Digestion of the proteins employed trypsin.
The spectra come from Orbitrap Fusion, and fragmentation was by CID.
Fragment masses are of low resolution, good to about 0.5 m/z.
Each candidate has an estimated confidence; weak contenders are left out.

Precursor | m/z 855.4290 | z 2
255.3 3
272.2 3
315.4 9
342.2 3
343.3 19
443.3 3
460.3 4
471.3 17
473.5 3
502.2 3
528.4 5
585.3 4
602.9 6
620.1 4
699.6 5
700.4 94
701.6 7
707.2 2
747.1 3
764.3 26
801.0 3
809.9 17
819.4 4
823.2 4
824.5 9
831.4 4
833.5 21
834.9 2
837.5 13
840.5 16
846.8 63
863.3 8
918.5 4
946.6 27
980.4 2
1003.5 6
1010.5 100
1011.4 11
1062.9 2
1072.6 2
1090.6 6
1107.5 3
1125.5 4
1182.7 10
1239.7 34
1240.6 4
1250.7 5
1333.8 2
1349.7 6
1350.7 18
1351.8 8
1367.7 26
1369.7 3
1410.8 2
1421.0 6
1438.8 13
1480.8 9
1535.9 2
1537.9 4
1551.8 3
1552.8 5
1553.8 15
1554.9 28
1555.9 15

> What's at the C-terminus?
Arginine, written R.

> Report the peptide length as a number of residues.
14 residues.

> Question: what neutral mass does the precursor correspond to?
1708.843 Da. Working: subtract the proton mass 1.00728 from the m/z, then multiply by 2.

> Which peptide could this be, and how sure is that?
[TMT6plex]-LQGGDFVGSC[Carbamidomethyl]TSPR, 99%

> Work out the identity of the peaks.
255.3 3 y2-NH3
272.2 3 y2
315.4 9 a1
342.2 3 y3-NH3
343.3 19 b1
443.3 3 none
460.3 4 y4
471.3 17 b2
473.5 3 none
502.2 3 none
528.4 5 b3
585.3 4 b4
602.9 6 none
620.1 4 none
699.6 5 none
700.4 94 b5
701.6 7 none
707.2 2 y6
747.1 3 none
764.3 26 y7
801.0 3 none
809.9 17 none
819.4 4 a6
823.2 4 none
824.5 9 none
831.4 4 none
833.5 21 none
834.9 2 none
837.5 13 none
840.5 16 none
846.8 63 precursor-H2O++
863.3 8 y8
918.5 4 a7
946.6 27 b7
980.4 2 none
1003.5 6 b8
1010.5 100 y9
1011.4 11 y9 iso1
1062.9 2 none
1072.6 2 b9-H2O
1090.6 6 b9
1107.5 3 y10-H2O
1125.5 4 y10
1182.7 10 y11
1239.7 34 y12
1240.6 4 y12 iso1
1250.7 5 b10
1333.8 2 b11-H2O
1349.7 6 y13-H2O
1350.7 18 y13-NH3
1351.8 8 y13-NH3 iso1
1367.7 26 y13
1369.7 3 none
1410.8 2 a12
1421.0 6 none
1438.8 13 b12
1480.8 9 none
1535.9 2 b13
1537.9 4 none
1551.8 3 none
1552.8 5 none
1553.8 15 none
1554.9 28 none
1555.9 15 none

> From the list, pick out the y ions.
y2, y4, y6, y7, y8, y9, y10, y11, y12 and y13.

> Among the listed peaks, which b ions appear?
b1, b2, b3, b4, b5, b7, b8, b9, b10, b12 and b13.

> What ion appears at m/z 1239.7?
That's y12 at m/z 1239.7, in other words the last 12 residues (GGDFVGSCTSPR), charge 1+.